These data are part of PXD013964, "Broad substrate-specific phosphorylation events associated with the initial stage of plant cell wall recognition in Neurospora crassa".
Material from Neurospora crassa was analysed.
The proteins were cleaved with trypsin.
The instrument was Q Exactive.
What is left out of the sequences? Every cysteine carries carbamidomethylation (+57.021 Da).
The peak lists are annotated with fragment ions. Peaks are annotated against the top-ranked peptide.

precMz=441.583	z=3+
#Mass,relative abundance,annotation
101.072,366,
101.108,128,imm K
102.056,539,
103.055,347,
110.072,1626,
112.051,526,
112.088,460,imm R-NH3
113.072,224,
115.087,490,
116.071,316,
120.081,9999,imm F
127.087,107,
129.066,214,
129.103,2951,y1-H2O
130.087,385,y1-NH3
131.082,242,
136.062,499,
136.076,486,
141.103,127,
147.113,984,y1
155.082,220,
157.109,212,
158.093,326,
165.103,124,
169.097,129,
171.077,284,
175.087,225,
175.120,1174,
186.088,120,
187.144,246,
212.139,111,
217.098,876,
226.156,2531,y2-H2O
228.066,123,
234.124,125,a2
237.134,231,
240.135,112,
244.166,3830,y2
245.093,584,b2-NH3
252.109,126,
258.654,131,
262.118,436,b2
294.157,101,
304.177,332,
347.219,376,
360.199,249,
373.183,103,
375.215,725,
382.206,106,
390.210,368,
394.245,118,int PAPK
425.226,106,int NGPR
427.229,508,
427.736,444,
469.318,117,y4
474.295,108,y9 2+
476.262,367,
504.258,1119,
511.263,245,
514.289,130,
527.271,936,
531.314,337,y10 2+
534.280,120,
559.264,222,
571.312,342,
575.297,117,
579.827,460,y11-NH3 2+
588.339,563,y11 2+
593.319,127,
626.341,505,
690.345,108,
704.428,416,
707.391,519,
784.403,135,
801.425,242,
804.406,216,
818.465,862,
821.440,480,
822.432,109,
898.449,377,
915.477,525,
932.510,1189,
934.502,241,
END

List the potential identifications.
FNNGPRPAPKPK
How sure: secure

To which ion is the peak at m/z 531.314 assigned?
The identity of the m/z 531.314 peak is y10 2+: the last 10 residues (NGPRPAPKPK), charge 2+.

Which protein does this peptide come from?
TRAX (trax, Q7S4Z1), residues 47 to 58.